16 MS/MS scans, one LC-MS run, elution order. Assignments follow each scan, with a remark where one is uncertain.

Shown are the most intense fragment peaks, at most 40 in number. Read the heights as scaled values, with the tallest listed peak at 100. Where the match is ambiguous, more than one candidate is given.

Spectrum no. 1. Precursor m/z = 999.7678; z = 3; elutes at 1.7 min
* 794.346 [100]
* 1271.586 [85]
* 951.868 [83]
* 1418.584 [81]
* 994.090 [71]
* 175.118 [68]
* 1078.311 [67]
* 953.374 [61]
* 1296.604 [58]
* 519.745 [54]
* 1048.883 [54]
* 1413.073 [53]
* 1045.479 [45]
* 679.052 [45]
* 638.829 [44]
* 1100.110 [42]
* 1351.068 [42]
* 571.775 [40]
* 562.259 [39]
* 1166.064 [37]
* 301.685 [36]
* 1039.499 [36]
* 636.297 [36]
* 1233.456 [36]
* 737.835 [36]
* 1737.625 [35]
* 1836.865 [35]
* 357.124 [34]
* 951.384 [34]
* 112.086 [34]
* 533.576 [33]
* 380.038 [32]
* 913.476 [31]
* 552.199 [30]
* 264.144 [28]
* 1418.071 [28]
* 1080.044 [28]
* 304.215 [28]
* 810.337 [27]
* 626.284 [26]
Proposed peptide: (tmtpro)-LC(cam)NGVNDC(cam)GDNSDESPQQNC(cam)RPR at M+1 (55%)
Precursor neutral mass: 2996.282 Da (M+1 peak)
What each peak is: 112.086 is imm(R-NH3) | 175.118 is y1 | 519.745 is y8-NH3(2+) | 571.775 is y9(2+) | 636.297 is y10(2+) | 794.346 is y13(2+) | 951.384 is y16-H2O(2+) | 951.868 is y16-NH3(2+) | 1271.586 is y10

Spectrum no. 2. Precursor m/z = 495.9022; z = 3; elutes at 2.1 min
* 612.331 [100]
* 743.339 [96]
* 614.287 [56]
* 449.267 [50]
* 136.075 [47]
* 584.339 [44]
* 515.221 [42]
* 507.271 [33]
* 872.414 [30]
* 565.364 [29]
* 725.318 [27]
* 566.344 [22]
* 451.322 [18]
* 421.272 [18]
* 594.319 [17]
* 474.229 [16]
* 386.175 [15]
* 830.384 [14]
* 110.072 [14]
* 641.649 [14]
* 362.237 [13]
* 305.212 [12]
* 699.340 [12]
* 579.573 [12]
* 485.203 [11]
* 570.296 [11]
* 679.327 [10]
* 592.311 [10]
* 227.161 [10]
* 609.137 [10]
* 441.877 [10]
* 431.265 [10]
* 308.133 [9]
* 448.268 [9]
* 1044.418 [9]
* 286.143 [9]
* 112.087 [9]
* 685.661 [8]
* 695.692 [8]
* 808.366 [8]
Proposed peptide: (tmtpro)-GSYMEVED(-h2o)NR (80%)
Precursor neutral mass: 1484.685 Da
What each peak is: 112.087 is imm(R-NH3) | 136.075 is imm(Y) | 305.212 is intact tag | 362.237 is b1 | 386.175 is y3 | 421.272 is a2 | 431.265 is b2-H2O | 449.267 is b2 | 515.221 is y4 | 584.339 is a3 | 594.319 is b3-H2O | 612.331 is b3 | 614.287 is y5 | 725.318 is y6-H2O | 743.339 is y6 | 872.414 is b5

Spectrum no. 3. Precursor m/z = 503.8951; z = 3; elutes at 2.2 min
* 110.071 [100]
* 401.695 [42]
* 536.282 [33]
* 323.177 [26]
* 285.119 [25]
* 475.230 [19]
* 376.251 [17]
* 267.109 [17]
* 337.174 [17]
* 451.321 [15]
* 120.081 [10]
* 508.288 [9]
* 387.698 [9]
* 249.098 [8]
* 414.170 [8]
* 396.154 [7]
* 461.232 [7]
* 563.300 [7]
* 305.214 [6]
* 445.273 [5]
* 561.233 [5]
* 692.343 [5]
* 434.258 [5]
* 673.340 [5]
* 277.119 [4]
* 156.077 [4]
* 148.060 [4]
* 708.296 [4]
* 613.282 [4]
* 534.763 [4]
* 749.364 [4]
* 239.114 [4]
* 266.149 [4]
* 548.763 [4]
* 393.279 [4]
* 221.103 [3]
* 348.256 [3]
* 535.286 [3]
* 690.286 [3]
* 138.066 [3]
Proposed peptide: (tmtpro)-AC(cam)HEFFEHE (99%)
Precursor mass error: -2.9 ppm; Precursor neutral mass: 1508.663 Da; Stretches of unproven order: none
What each peak is: 110.071 is imm(H) | 120.081 is imm(F) | 148.060 is y1 | 267.109 is y2-H2O | 277.119 is internal EF | 285.119 is y2 | 305.214 is intact tag | 337.174 is b3(2+) | 348.256 is a1 | 376.251 is b1 | 396.154 is y3-H2O | 401.695 is b4(2+) | 475.230 is b5(2+) | 508.288 is a2 | 536.282 is b2 | 548.763 is b6(2+) | 561.233 is y4 | 613.282 is b7(2+) | 673.340 is b3 | 690.286 is y5-H2O | 708.296 is y5

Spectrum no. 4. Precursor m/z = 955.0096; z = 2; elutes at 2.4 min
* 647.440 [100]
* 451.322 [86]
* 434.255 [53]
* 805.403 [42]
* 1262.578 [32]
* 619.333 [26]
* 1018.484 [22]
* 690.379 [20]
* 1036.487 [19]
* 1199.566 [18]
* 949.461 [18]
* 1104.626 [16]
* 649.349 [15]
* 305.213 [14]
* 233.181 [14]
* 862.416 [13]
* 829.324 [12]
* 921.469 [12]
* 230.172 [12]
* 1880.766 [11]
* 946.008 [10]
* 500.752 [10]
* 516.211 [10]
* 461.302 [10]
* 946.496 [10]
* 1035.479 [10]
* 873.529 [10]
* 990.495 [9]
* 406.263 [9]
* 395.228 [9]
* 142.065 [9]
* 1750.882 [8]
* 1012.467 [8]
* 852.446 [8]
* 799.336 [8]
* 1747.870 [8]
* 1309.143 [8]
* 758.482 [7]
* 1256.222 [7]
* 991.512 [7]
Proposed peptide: (tmtpro)-EANAN(deam)GSSPEPVK(tmtpro) (99%)
Precursor mass error: -2.1 ppm; Precursor neutral mass: 1908.005 Da; Stretches of unproven order: A2-N3, P9-E10, P11-V12
What each peak is: 305.213 is intact tag | 406.263 is a1 | 434.255 is b1 | 451.322 is y1 | 619.333 is b3 | 647.440 is y3 | 690.379 is b4 | 758.482 is y4-H2O | 805.403 is b5 | 862.416 is b6 | 873.529 is y5 | 946.008 is p-H2O(2+) | 946.496 is p-NH3(2+) | 949.461 is b7 | 1018.484 is b8-H2O | 1036.487 is b8 | 1104.626 is y8 | 1262.578 is b10

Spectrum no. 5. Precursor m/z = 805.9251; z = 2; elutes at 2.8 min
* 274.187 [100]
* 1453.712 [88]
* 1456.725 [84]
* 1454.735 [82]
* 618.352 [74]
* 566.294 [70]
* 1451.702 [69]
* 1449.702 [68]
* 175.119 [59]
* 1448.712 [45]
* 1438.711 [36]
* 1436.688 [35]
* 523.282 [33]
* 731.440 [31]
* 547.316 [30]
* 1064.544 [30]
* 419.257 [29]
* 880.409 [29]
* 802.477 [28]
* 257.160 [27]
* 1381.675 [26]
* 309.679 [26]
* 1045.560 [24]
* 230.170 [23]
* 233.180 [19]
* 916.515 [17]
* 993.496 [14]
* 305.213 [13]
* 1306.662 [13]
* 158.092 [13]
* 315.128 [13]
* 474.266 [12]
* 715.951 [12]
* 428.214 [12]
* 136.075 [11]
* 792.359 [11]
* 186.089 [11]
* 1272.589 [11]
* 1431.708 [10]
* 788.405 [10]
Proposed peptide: (tmtpro)-NQAIANEYEVR (99%)
Precursor mass error: -1.8 ppm; Precursor neutral mass: 1609.836 Da; Stretches of unproven order: Y8-E9
What each peak is: 136.075 is imm(Y) | 158.092 is y1-NH3 | 175.119 is y1 | 186.089 is internal AN | 257.160 is y2-NH3 | 274.187 is y2 | 305.213 is intact tag | 315.128 is internal ANE | 419.257 is b1 | 428.214 is internal IANE | 547.316 is b2 | 566.294 is y4 | 618.352 is b3 | 731.440 is b4 | 792.359 is y6-NH3 | 802.477 is b5 | 880.409 is y7 | 916.515 is b6 | 993.496 is y8 | 1045.560 is b7 | 1064.544 is y9

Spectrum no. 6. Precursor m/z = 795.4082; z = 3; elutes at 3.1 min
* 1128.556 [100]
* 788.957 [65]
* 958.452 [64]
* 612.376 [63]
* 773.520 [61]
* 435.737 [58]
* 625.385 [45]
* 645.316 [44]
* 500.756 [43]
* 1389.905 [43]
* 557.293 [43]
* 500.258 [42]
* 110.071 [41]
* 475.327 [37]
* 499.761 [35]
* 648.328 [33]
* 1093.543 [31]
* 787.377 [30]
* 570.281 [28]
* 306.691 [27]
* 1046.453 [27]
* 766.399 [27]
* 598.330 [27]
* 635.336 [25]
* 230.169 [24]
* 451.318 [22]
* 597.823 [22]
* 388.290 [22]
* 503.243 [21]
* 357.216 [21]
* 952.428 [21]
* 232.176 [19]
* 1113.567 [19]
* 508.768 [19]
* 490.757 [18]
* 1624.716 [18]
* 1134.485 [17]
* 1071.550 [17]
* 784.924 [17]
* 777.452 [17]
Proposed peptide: (tmtpro)-VAHEEERVGLNAQAAC(cam)APR at M+2 (85%)
Precursor neutral mass: 2383.203 Da (M+2 peak); Stretches of unproven order: V1-A2, R7-V8, N11-Q13, C16-R19
What each peak is: 110.071 is imm(H) | 306.691 is b3(2+) | 435.737 is b5(2+) | 475.327 is b2 | 500.258 is b6(2+) | 500.756 is b6(2+) 13C | 503.243 is y4 | 612.376 is b3 | 645.316 is y6 | 958.452 is y9 | 1071.550 is y10 | 1128.556 is y11

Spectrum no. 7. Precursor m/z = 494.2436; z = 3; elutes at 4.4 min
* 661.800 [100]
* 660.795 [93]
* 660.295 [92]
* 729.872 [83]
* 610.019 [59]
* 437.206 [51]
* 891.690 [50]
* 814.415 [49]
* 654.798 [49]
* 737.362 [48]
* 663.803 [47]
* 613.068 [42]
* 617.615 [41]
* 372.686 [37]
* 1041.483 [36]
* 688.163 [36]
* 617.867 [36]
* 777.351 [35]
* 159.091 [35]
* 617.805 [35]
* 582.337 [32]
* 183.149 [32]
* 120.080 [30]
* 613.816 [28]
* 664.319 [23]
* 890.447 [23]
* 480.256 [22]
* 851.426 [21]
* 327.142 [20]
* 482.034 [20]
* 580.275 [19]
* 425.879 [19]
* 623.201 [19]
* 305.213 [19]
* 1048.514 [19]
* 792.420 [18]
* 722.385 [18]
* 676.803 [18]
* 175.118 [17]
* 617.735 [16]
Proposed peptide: (tmtpro)-SSEEIESAFR, carrying a sodium ion in place of a proton (+21.982 Da) at an undetermined site (30%)
Precursor neutral mass: 1479.709 Da
What each peak is: 120.080 is imm(F) | 175.118 is y1 | 305.213 is intact tag | 372.686 is y6(2+) | 437.206 is y7(2+) | 480.256 is y4 | 737.362 is b4

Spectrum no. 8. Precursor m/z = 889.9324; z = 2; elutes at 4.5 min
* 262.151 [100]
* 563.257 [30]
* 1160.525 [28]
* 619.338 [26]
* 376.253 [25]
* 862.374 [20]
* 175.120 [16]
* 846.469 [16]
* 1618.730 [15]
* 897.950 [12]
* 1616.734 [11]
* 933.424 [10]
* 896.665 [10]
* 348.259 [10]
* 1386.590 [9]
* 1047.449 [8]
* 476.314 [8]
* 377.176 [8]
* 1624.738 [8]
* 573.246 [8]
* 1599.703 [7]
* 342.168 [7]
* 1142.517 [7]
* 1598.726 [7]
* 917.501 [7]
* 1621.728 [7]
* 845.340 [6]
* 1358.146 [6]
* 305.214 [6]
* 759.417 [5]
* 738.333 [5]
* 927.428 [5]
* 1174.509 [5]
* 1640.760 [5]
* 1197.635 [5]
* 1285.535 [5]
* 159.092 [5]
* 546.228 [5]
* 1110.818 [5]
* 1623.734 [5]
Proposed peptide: (tmtpro)-AQDLNAPSDWDSR (99%)
Precursor mass error: -3.0 ppm; Precursor neutral mass: 1777.850 Da; Stretches of unproven order: Q2-D3, P7-D9
What each peak is: 159.092 is imm(W) | 175.120 is y1 | 262.151 is y2 | 305.214 is intact tag | 348.259 is a1 | 376.253 is b1 | 377.176 is y3 | 476.314 is a2 | 546.228 is y4-NH3 | 563.257 is y4 | 619.338 is b3 | 845.340 is y7-NH3 | 846.469 is b5 | 862.374 is y7 | 917.501 is b6 | 933.424 is y8 | 1047.449 is y9 | 1142.517 is y10-H2O | 1160.525 is y10 | 1386.590 is y12-NH3

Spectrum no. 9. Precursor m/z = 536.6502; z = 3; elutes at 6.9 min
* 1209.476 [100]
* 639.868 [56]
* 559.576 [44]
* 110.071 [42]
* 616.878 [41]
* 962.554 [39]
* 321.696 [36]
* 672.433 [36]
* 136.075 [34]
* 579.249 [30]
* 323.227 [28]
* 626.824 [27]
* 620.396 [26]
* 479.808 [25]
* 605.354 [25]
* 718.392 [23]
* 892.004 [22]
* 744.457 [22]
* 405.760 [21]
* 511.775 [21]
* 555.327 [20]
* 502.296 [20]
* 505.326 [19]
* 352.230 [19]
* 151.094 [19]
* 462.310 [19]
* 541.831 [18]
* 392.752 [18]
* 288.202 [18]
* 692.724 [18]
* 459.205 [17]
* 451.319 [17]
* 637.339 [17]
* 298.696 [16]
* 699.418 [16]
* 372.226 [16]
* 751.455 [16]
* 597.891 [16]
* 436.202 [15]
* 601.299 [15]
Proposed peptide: (tmtpro)-SLHTLFGD(-h2o)K(tmtpro) (40%)
Precursor neutral mass: 1606.929 Da
What each peak is: 110.071 is imm(H) | 321.696 is b3(2+) | 451.319 is y1 | 502.296 is b6(2+) | 505.326 is b2 | 605.354 is y3

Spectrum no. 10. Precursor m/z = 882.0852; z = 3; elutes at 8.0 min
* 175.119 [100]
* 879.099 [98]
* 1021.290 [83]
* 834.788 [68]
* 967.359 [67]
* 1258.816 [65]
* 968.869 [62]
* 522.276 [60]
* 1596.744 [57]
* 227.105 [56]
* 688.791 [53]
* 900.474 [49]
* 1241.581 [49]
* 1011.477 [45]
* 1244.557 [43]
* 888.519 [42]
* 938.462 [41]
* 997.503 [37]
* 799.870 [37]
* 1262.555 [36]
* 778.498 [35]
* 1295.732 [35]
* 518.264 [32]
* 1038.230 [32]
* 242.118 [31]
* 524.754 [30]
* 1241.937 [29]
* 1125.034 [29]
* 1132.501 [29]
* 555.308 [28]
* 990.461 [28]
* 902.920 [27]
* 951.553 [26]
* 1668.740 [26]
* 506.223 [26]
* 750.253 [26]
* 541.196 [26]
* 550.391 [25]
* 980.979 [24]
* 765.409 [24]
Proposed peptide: (tmtpro)-DSDGRPDWEVAAEAWDNHLR at M+1 (55%); alternatively (tmtpro)-GPRSWTC(cam)GC(cam)WGQFEHYRR (15%)
Precursor neutral mass: 2643.234 Da (M+1 peak)
What each peak is for the leading candidate: 175.119 is y1 | 522.276 is y4-NH3 | 1011.477 is y17(2+) | 1596.744 is y13

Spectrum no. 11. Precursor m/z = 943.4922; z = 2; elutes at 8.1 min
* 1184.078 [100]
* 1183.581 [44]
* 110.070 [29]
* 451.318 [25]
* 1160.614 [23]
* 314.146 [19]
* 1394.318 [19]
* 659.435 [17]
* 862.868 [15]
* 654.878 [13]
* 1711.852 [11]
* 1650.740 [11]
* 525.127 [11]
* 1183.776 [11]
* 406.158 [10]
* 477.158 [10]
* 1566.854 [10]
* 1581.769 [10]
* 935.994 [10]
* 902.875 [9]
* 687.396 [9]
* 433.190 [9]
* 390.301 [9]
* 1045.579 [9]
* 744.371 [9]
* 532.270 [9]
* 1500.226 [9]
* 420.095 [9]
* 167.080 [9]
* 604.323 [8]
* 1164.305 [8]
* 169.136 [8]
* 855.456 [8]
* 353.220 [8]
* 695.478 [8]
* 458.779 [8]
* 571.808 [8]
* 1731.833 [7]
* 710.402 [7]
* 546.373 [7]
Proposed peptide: (tmtpro)-IAGLEQEDLVEAHGT (75%)
Precursor neutral mass: 1884.970 Da
What each peak is: 110.070 is imm(H) | 314.146 is y3 | 390.301 is a1 | 659.435 is b4 | 855.456 is b13(2+) | 1045.579 is b7 | 1160.614 is b8

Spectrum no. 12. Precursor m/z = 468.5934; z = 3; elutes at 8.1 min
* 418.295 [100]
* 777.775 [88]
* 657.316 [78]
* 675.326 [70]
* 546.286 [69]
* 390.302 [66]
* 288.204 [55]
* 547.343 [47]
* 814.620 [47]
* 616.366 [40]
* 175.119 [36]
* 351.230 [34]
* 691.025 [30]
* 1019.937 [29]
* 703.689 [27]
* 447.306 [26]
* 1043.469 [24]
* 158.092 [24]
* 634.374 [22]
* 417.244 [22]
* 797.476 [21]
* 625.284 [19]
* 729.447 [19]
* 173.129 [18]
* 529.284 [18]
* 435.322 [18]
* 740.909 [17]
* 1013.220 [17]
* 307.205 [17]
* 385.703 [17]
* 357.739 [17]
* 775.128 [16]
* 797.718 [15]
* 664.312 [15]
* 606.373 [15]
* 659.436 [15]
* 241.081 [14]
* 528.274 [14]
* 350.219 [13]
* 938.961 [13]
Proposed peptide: (tmtpro)-IES(-h2o)LEEEIR (70%); alternatively (tmtpro)-IESLE(-h2o)EEIR (10%)
Precursor neutral mass: 1402.758 Da
What each peak is for the leading candidate: 158.092 is y1-NH3 | 175.119 is y1 | 288.204 is y2 | 385.703 is y6-H2O(2+) | 390.302 is a1 | 417.244 is y3 | 418.295 is b1 | 528.274 is y4-H2O | 546.286 is y4 | 547.343 is b2 | 616.366 is b3 | 657.316 is y5-H2O | 675.326 is y5 | 729.447 is b4

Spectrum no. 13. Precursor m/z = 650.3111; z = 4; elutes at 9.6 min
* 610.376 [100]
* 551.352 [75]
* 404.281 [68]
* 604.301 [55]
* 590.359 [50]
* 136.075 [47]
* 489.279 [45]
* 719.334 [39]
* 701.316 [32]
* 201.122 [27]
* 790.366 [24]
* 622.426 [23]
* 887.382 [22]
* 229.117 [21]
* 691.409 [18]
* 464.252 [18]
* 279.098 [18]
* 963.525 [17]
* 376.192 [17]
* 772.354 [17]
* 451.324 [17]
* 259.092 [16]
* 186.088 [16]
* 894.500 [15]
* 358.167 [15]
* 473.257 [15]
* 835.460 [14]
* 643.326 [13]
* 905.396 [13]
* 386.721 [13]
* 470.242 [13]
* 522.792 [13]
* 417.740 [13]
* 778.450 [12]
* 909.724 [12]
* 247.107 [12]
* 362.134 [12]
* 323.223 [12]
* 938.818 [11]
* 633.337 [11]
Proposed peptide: (tmtpro)-VWTSGQVEEYD(-h2o)LDADDINSR (20%); alternatively (tmtpro)-VWTSGQVEEYDLD(-h2o)ADDINSR (15%); alternatively (tmtpro)-VWTSGQVE(-h2o)EYDLDADDINSR (15%); alternatively (tmtpro)-VWTSGQVEE(-h2o)YDLDADDINSR (15%)
Precursor neutral mass: 2597.215 Da
What each peak is for the leading candidate: 136.075 is imm(Y) | 186.088 is internal GQ | 201.122 is internal VE-CO | 229.117 is internal VE | 259.092 is internal EE | 376.192 is y3 | 404.281 is b1 | 489.279 is y4 | 590.359 is b2 | 604.301 is y5 | 691.409 is b3 | 701.316 is y6-H2O | 719.334 is y6 | 772.354 is y7-H2O | 778.450 is b4 | 790.366 is y7 | 835.460 is b5 | 887.382 is y8-H2O | 905.396 is y8 | 963.525 is b6

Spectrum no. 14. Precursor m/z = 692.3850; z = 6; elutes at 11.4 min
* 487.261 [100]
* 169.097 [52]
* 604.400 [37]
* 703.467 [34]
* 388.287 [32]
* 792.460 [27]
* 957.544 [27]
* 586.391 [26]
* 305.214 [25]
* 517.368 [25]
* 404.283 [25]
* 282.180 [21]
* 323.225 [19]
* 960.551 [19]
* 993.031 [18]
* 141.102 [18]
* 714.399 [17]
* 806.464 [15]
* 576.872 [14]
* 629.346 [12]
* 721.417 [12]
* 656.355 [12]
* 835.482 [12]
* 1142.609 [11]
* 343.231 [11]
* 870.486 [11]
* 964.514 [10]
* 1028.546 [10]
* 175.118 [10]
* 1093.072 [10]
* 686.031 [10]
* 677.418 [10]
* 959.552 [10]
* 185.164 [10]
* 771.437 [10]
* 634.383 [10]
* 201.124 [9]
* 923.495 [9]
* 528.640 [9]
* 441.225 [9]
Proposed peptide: (tmtpro)-VLSVC(cam)PSN(deam)K(tmtpro)PAIVEAGGM(ox)QALGK(tmtpro)HLTSNSPR at M+1 (25%); alternatively (tmtpro)-VLSVC(cam)PSNK(tmtpro)PAIVEAGGM(ox)QALGK(tmtpro)HLTSN(deam)SPR at M+1 (20%); alternatively (tmtpro)-VLSVC(cam)PSNK(tmtpro)PAIVEAGGM(ox)Q(deam)ALGK(tmtpro)HLTSNSPR at M+1 (10%)
Precursor neutral mass: 4148.266 Da (M+1 peak)
What each peak is for the leading candidate: 175.118 is y1 | 282.180 is internal PAI | 305.214 is intact tag | 404.283 is b1 | 517.368 is b2 | 586.391 is b3-H2O | 604.400 is b3 | 703.467 is b4 | 960.551 is b6

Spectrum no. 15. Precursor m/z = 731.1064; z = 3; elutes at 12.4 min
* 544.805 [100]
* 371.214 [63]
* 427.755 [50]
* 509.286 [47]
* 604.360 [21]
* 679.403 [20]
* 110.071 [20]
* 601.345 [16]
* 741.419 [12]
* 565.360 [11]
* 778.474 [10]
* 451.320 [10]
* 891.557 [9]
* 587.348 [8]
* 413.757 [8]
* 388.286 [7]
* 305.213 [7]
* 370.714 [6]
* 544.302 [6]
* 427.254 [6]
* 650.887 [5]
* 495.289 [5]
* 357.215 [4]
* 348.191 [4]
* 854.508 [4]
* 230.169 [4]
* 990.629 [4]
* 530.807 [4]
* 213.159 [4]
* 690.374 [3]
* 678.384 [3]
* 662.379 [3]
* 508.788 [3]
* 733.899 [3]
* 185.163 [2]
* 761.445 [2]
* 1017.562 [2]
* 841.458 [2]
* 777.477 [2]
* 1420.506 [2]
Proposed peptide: (tmtpro)-GLQHLYALVLVNNK(tmtpro) at M+1 (85%)
Precursor neutral mass: 2190.297 Da (M+1 peak); Stretches of unproven order: G1-Y6, A7-L8
What each peak is: 110.071 is imm(H) | 305.213 is intact tag | 451.320 is y1 | 508.788 is b6(2+) | 509.286 is b6(2+) 13C | 565.360 is y2 | 662.379 is y3-NH3 | 679.403 is y3 | 761.445 is y4-NH3 | 778.474 is y4 | 891.557 is y5 | 990.629 is y6

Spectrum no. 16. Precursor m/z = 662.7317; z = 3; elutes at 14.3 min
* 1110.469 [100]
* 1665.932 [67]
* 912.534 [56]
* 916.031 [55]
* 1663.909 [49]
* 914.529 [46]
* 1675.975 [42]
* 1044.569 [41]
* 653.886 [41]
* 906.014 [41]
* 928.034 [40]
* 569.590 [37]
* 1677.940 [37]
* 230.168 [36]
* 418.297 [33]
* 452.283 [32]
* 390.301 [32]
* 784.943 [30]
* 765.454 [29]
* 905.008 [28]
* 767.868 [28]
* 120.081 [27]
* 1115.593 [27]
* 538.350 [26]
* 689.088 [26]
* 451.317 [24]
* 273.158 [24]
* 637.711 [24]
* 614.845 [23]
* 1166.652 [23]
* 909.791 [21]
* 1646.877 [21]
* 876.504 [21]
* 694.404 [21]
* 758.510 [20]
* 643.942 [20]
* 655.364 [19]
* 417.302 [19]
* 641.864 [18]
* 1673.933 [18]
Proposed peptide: (tmtpro)-IVQLLAGVADQTK(tmtpro) + a sodium ion in place of a proton (+21.982 Da) (site open) (25%)
Precursor neutral mass: 1985.173 Da
What each peak is: 390.301 is a1 | 418.297 is b1 | 451.317 is y1 | 614.845 is y9(2+) | 758.510 is b4 | 784.943 is y12(2+) | 1044.569 is y7 | 1115.593 is y8

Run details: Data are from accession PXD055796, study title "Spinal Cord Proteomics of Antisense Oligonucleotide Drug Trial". The sample was taken from Homo sapiens. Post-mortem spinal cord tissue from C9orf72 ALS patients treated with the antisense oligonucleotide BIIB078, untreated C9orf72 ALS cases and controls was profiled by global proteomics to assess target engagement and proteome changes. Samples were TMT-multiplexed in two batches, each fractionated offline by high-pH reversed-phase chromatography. Experimental condition: run type: fraction series; material: spinal cord tissue; extract: high-pH reversed-phase peptide fraction; fraction: 43. Cleavage enzyme: trypsin. These are HCD spectra acquired on Orbitrap Astral.